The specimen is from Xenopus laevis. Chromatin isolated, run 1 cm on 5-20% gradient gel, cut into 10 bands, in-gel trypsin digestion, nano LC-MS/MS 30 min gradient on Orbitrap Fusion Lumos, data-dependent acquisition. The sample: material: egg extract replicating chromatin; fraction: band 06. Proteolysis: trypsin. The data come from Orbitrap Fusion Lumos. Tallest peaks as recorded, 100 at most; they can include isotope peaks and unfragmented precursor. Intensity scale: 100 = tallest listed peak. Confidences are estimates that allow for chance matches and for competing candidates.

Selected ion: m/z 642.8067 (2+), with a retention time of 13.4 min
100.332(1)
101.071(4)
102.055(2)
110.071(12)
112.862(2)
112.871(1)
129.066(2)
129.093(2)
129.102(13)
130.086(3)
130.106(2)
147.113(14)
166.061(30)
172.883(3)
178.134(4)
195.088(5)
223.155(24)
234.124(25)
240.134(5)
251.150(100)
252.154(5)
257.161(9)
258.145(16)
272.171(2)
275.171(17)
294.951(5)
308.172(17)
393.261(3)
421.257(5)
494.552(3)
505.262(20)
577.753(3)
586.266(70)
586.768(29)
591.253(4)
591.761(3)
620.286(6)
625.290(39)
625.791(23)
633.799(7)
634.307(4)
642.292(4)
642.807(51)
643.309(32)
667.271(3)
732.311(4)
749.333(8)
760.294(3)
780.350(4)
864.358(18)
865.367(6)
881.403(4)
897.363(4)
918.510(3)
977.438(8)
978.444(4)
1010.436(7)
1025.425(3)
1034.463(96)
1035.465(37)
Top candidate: LHGIDEDTEQK (99%)
Mods: none | Precursor error: -0.4 ppm | Bonds covered: 10 of 10 | Measured neutral mass: 1283.599 Da
Peak identities: {"251.15": "b2", "1034.46": "y9", "586.27": "y10++", "642.81": "prec++", "1035.47": "y9 isotope", "643.31": "prec++ isotope", "586.77": "y10++ isotope", "223.16": "a2", "505.26": "y4", "864.36": "y7", "308.17": "b3", "275.17": "y2", "258.15": "y2-NH3", "147.11": "y1", "129.10": "y1-H2O", "110.07": "imm(H)", "257.16": "y2-H2O", "977.44": "y8", "749.33": "y6", "1010.44": "b9", "633.80": "prec-H2O++", "620.29": "y5", "865.37": "y7 isotope", "421.26": "b4", "252.15": "b2 isotope", "195.09": "internal-HG", "780.35": "b7", "881.40": "b8", "101.07": "imm(Q)", "978.44": "y8 isotope", "732.31": "y6-NH3", "130.09": "y1-NH3", "393.26": "a4", "577.75": "y10-NH3++", "102.06": "imm(E)", "130.11": "y1-H2O isotope"}